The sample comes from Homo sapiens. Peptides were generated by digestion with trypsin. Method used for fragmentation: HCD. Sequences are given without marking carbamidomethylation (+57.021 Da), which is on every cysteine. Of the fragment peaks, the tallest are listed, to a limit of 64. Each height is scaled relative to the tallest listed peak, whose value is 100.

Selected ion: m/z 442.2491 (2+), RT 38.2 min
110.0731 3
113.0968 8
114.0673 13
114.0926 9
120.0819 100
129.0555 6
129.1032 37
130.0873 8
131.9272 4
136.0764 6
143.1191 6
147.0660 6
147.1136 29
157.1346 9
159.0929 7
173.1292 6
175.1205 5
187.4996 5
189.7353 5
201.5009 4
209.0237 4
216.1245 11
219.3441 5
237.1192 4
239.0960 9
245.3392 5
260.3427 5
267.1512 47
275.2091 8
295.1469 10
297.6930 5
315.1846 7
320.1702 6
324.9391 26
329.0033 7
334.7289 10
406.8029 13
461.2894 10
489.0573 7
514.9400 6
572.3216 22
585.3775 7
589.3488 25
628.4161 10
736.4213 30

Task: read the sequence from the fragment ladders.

Neutral precursor mass: 882.484 Da, from m/z 442.2491 at charge 2+.

y ladder (C-terminus first), start = water + proton (19.018):
y1 147.1136: +128.0958 = K
y2 275.2091: +128.0955 = K
y3 461.2894: +186.0803 = W
y4 589.3488: +128.0594 = Q
y5 736.4213: +147.0725 = F
Last y ion to MH+: 147.07 = F

The spectrum matches FFQWKK, whose calculated mass is 882.475 Da.

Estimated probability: 99%
Peaks accounted for:
  147.1136 y1
  275.2091 y2
  461.2894 y3
  589.3488 y4
  736.4213 y5
  295.1469 b2
  129.1032 y1-H2O
  130.0873 y1-NH3
  572.3216 y4-NH3
  267.1512 a2
  315.1846 internal WK
  120.0819 F immonium
  159.0929 W immonium